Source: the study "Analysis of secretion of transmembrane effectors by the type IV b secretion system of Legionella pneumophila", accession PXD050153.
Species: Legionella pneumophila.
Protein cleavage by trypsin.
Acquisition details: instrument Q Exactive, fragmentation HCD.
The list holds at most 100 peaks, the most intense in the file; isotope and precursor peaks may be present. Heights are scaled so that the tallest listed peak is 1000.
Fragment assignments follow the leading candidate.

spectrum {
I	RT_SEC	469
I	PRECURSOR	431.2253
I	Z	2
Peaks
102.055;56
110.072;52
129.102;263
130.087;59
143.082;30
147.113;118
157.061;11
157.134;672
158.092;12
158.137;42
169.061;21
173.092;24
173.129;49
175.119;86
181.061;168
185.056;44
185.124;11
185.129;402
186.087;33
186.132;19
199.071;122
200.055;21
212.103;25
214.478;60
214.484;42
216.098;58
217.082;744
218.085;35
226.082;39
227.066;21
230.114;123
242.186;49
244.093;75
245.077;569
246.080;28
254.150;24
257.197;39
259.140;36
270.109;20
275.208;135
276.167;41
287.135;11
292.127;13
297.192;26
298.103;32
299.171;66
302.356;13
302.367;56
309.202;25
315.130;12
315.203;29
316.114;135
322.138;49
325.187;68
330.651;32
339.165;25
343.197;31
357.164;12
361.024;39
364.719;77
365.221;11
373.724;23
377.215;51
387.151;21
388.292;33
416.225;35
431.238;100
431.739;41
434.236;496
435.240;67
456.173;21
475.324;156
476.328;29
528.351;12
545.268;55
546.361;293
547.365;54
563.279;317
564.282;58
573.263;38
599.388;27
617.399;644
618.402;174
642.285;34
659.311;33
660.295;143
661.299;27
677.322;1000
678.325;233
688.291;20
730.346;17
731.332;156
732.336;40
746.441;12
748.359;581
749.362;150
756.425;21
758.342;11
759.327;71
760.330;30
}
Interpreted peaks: [(175.12, "y1+"), (276.17, "y2+"), (377.22, "y3+"), (434.24, "y4+"), (563.28, "y5+"), (677.32, "y6+"), (339.17, "y6++"), (748.36, "y7+"), (185.13, "b2+"), (299.17, "b3+"), (158.09, "y1-NH3+"), (259.14, "y2-NH3+"), (416.23, "y4-H2O+"), (545.27, "y5-H2O+"), (659.31, "y6-H2O+"), (660.30, "y6-NH3+"), (330.65, "y6-NH3++"), (730.35, "y7-H2O+"), (731.33, "y7-NH3+"), (157.13, "a2+"), (186.09, "AN internal"), (216.10, "NE-CO internal"), (226.08, "NE-H2O internal"), (244.09, "NE internal"), (315.13, "ANE internal"), (102.06, "immonium E"), (158.14, "a2+ isotope"), (186.13, "b2+ isotope"), (435.24, "y4+ isotope"), (564.28, "y5+ isotope"), (661.30, "y6-NH3+ isotope"), (678.33, "y6+ isotope"), (732.34, "y7-NH3+ isotope"), (749.36, "y7+ isotope")]
Leading candidate: LANEGTTR 99%
Calculated monoisotopic mass: 860.4352 Da
Share of listed intensity explained: 49%
Bonds covered: 7 of 7
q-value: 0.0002
Specificity: one end was not made by the enzyme
Residues the ladder does not order: none